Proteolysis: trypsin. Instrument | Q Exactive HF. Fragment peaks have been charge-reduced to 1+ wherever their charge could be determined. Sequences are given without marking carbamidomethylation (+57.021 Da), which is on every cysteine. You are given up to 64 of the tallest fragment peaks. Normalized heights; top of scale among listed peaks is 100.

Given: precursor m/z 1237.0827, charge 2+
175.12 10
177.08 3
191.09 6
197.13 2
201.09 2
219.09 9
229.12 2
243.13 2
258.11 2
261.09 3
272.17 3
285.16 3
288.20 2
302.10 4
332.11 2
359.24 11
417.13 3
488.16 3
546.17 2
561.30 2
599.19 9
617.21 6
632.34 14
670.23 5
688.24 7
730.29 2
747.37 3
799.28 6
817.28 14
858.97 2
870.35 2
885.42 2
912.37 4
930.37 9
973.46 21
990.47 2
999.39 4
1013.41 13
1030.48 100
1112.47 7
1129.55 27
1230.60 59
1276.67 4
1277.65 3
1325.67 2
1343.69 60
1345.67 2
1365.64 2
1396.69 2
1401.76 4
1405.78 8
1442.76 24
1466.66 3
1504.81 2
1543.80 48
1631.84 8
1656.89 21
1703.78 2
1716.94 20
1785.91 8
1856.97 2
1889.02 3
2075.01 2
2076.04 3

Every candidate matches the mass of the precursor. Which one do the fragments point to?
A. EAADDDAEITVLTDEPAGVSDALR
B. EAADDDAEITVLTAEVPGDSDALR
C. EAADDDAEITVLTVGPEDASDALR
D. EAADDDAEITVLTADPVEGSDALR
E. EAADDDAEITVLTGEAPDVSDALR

C fits best. Matched b and y ions: 17 for A, 17 for B, 21 for C, 18 for D and 17 for E.

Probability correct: 99%
Peak identities: 175.12 y1; 288.20 y2; 359.24 y3; 561.30 y5; 632.34 y6; 747.37 y7; 973.46 y9; 1030.48 y10; 1129.55 y11; 1230.60 y12; 1343.69 y13; 1442.76 y14; 1543.80 y15; 1656.89 y16; 1785.91 y17; 1856.97 y18; 201.09 b2; 617.21 b6; 688.24 b7; 817.28 b8; 930.37 b9; 1325.67 y13-H2O; 599.19 b6-H2O; 670.23 b7-H2O; 799.28 b8-H2O; 1013.41 b10-H2O; 243.13 internal EI; 258.11 internal AAD; 302.10 internal ADD; 417.13 internal ADDD